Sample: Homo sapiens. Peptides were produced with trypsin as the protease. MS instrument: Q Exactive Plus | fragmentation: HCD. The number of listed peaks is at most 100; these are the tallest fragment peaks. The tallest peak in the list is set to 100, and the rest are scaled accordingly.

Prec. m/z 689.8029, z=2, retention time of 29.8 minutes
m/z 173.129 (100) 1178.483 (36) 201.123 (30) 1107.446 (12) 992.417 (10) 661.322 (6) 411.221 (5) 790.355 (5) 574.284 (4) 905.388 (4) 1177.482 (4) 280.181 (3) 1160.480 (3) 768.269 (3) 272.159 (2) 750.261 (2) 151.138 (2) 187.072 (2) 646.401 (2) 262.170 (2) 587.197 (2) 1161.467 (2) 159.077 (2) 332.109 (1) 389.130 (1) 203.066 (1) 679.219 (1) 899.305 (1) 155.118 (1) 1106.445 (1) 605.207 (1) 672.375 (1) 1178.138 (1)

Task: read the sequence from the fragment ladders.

Precursor neutral mass is 1377.591 Da (m/z 689.8029, charge state 2+).

y ladder, starting at 19.018 for water plus a proton, read from the C-terminus:
y1 151.138: +132.120 = K(+4.03)
y2 280.181: +129.043 = E
y3 411.221: +131.040 = M
y4 574.284: +163.063 = Y
y5 661.322: +87.038 = S
y6 790.355: +129.033 = E
y7 905.388: +115.033 = D
y8 992.417: +87.029 = S
y9 1107.446: +115.029 = D
y10 1178.483: +71.037 = A
Mass difference, last y ion to MH+: 200.12 = a mass that would fit L/I + S, or T + V

Stepping through the b ions from the N-terminus, beginning from a proton (1.007):
b2 201.123: +200.116 = a mass that would fit L/I + S, or T + V
b3 272.159: +71.036 = A

These singly charged ions give only part of the sequence: <gap 200.116>ADSDESYMEK(+4).

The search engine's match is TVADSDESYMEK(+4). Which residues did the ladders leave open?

The gap of 200.116 is TV, calculated 200.116.
Total: 1377.591 Da calculated, 1377.591 Da from the precursor.

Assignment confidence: 0.99
Peak annotations: y_1 151.138, y_2 280.181, y_3 411.221, y_4 574.284, y_5 661.322, y_6 790.355, y_7 905.388, y_8 992.417, y_9 1107.446, y_10 1178.483, b_2 201.123, b_3 272.159, y_2-H2O 262.170, y_10-H2O 1160.480, a_2 173.129, internal AD-CO 159.077, internal AD 187.072, internal DS 203.066, internal SDE 332.109, internal ADSD 389.130